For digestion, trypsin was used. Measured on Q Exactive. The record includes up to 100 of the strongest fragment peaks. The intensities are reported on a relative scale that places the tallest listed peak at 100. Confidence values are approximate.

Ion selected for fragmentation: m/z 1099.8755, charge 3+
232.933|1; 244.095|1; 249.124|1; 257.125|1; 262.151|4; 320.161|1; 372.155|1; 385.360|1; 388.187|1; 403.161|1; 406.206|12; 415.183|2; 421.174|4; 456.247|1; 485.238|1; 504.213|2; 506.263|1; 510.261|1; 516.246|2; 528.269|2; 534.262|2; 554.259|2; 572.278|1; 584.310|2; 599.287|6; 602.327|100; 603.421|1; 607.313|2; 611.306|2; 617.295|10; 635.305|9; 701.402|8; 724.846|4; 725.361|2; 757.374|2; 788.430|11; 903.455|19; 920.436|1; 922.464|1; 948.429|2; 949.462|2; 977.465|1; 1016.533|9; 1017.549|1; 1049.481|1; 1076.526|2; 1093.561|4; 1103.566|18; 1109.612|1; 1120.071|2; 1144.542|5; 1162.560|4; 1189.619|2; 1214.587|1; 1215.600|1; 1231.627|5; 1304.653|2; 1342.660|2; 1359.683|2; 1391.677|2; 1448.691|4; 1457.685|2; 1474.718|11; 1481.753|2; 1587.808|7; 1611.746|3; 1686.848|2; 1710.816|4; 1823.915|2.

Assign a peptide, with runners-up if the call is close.
TFGDLTPSETLTQGYVIDQQSIDSVPVGSSR (almost certain)

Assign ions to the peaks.
mz,ion
602.327,y6
903.455,y9
1103.566,y11
406.206,y4
1474.718,y14
788.430,y8
617.295,b6-18
1016.533,y10
635.305,b6
701.402,y7
1587.808,y15
1231.627,y12
1144.542,b11-18
421.174,b4
262.151,y2
1710.816,b16
1162.560,b11
1448.691,b14
1611.746,b15
1391.677,b13
528.269,int PSETL
1359.683,y13
607.313,y12-18^2
415.183,int TPSE
1457.685,y14-17
584.310,y6-18
948.429,b9
1342.660,y13-17
1823.915,b17
534.262,b5
516.246,b5-18
1686.848,y16
372.155,int DQQ
1049.481,b10
1215.600,y12-17 iso1
920.436,a9
1214.587,y12-17
249.124,b2
506.263,a5
244.095,int DQ
456.247,int VIDQ
320.161,int GYV
485.238,int IDQQ
388.187,y4-18
403.161,b4-18
257.125,int QQ

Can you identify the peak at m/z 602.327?
m/z 602.327 corresponds to y6, i.e. the last 6 residues (PVGSSR), charge 1+.

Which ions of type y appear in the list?
y2, y4, y6, y7, y8, y9, y10, y11, y12, y13, y14, y15 and y16.